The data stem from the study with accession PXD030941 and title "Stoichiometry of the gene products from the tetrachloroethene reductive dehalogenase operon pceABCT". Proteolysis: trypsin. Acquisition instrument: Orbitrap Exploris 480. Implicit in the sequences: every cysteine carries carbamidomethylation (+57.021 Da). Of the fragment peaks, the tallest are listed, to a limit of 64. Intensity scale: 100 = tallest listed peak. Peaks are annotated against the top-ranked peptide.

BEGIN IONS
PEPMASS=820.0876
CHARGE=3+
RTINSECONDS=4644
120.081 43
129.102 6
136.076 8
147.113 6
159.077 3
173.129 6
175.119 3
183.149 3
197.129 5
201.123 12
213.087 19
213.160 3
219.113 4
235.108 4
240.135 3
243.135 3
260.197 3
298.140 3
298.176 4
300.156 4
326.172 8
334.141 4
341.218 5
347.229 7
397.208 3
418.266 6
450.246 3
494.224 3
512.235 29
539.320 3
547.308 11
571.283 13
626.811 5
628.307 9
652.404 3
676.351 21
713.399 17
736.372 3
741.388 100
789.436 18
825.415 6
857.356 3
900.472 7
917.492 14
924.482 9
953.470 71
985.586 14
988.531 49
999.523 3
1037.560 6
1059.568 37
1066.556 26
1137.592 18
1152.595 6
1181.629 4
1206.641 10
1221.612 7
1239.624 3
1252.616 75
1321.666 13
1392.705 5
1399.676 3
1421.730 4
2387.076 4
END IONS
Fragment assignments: b7 741.388, b12 1252.616, b9 953.470, y9 988.531, imm. F 120.081, y10 1059.568, int. PDLAD 512.235, b10 1066.556, y6 676.351, int. PD 213.087, y7 789.436, b11 1137.592, a7 713.399, y8 917.492, b5 571.283, y12 1321.666, y4-NH3++ 201.123, y5 547.308, y11 1206.641, b6 628.307, int. LPD 326.172, y8-NH3 900.472, y3 347.229, y1-H2O 129.102, y1 147.113, y4 418.266, b12++ 626.811, y13 1392.705, int. GEL 300.156, int. FA 219.113, int. ADF 334.141, b13 1399.676, int. EL 243.135, y2 260.197, int. AS 159.077, int. PDLA 397.208, y8-H2O++ 450.246
Top candidate: RGELDGLPDLADFAAQLEEASLK
Assignment confidence: secure
Monoisotopic mass: 2457.2387 Da
Intensity explained: 84%
Backbone bonds with an ion: 17 of 22
Neutral mass: 2457.241 Da